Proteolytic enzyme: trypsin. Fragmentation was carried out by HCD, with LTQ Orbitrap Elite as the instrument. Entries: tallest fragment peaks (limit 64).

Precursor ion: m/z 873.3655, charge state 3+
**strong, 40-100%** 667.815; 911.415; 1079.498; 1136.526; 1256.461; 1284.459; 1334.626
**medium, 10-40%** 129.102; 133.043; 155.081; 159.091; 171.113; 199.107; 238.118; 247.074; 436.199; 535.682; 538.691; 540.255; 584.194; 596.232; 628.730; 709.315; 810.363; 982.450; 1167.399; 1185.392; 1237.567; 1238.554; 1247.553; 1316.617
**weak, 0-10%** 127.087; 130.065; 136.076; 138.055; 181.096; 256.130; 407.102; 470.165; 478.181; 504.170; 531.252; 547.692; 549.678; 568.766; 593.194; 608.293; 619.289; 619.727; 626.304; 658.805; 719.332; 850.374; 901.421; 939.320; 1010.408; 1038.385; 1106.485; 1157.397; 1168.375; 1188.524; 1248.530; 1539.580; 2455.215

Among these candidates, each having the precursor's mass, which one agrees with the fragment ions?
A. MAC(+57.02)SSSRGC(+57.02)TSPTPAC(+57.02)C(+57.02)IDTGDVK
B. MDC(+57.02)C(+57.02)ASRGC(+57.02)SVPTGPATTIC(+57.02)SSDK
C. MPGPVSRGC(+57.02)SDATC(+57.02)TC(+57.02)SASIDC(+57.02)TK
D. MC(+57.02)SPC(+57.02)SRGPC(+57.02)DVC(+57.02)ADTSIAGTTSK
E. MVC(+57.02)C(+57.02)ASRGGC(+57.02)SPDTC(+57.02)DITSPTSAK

Answer B: MDC(+57.02)C(+57.02)ASRGC(+57.02)SVPTGPATTIC(+57.02)SSDK. Looking at matched b and y ions, we get 0 for A, 22 for B, 0 for C, 0 for D and 3 for E.

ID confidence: 99%
Peak annotations: {"127.087": "GP-CO internal", "129.102": "y1-H2O", "133.043": "immonium C(cam)", "155.081": "GP internal", "171.113": "PT-CO internal", "181.096": "PT-H2O internal", "199.107": "PT internal", "238.118": "PTG-H2O internal", "247.074": "b2", "256.130": "PTG internal", "407.102": "b3", "436.199": "y4", "531.252": "y10-H2O^2+", "540.255": "y10^2+", "549.678": "b9^2+", "568.766": "y11^2+", "584.194": "b10-H2O^2+", "593.194": "b10^2+", "596.232": "y5", "619.289": "y12^2+", "658.805": "y13-H2O^2+", "667.815": "y13^2+", "709.315": "y6", "810.363": "y7", "911.415": "y8", "982.450": "y9", "1079.498": "y10", "1106.485": "y21^2+", "1136.526": "y11", "1157.397": "a10", "1168.375": "b10-NH3", "1185.392": "b10", "1237.567": "y12", "1256.461": "a11", "1284.459": "b11", "1316.617": "y13-H2O", "1334.626": "y13", "1539.580": "b14"}